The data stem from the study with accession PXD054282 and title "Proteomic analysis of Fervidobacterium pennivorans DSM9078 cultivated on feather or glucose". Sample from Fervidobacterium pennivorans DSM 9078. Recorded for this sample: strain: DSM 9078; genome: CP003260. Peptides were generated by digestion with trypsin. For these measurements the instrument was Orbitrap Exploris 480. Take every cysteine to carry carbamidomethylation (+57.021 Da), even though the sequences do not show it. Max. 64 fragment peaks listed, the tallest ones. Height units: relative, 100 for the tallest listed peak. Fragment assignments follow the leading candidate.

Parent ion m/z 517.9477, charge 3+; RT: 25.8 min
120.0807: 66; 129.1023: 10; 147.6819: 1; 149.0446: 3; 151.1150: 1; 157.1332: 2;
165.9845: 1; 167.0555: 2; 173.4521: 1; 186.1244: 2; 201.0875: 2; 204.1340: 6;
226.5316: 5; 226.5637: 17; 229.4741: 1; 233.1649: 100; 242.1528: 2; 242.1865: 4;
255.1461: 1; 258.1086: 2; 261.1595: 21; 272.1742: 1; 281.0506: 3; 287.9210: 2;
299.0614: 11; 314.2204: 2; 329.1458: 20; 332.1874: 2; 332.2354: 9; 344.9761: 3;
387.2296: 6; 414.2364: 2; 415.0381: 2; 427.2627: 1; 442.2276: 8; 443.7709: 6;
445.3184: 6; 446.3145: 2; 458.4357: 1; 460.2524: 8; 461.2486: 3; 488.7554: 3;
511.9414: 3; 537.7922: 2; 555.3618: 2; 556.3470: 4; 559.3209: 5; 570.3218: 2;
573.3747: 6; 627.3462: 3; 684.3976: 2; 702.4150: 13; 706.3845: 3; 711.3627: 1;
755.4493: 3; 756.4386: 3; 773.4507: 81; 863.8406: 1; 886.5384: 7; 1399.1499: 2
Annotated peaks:
- 120.08: imm F
- 460.25: y4+
- 559.32: y5+
- 511.94: precursor-H2O+++
- 706.38: y6+
- 488.76: b8-NH3++
- 537.79: b9-H2O++
- 255.15: y2-NH3+
- 272.17: y2+
Possible sequences:
1) QGKKFQEFVSTPR	90%
PTMs: none
Formula: C70H110N20O20
Theoretical neutral mass: 1550.8205 Da
Error: +0.5 ppm
Explained intensity: 19%
Bond coverage: 4 of 12
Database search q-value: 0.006
Source protein: ABC-type dipeptide transport system, periplasmic component (Ferpe_0761, H9UBI5)
Residues: 525-537
Neutral mass: 1550.821 Da
Stretches of unproven order: Q1-E7, S10-T11, P12-R13
Probable co-eluting peptide: FIAEQLKGK (2+, m/z 517.31): y2+ 204.13, b2+ 261.16, y5+ 573.37, y6+ 702.42, y7+ 773.45, y8+ 886.54